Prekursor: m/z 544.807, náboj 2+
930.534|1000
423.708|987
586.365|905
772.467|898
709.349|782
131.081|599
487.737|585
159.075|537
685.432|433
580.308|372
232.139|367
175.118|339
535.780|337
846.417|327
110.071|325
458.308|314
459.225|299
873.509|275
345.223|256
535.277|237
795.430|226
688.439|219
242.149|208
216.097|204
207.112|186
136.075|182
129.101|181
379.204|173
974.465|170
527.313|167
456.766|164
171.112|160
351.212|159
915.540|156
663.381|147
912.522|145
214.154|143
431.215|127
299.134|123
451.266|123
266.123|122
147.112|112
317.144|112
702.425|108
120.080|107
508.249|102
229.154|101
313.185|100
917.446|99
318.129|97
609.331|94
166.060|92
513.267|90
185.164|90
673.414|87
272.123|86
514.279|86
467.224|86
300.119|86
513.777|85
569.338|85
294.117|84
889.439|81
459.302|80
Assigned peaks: 175.12 y1+ +R | 232.14 y2+ +G | 345.22 y3+ +L | 458.31 y4+ +L | 586.37 y5+ +Q | 685.43 y6+ +V | 772.47 y7+ +S | 873.51 y8+ +T | 930.53 y9+ +G | 159.08 b2+ +SA | 216.10 b3+ +G | 317.14 b4+ +T | 569.34 y5-NH3+ | 912.52 y9-H2O+ | 456.77 y9-H2O++ | 299.13 b4-H2O+ | 131.08 a2+ | 171.11 internal LG | 214.15 internal QL-CO | 242.15 internal QL
Candidate: SAGTSVQLLGR
Estimated confidence: 99%
Mods: none; Calculated monoisotopic mass: 1087.5986 Da; Intensity explained: 46%; Bond coverage: 9 of 10; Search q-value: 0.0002

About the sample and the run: The sample was digested using trypsin. Precursors were fragmented using HCD; instrument: LTQ Orbitrap.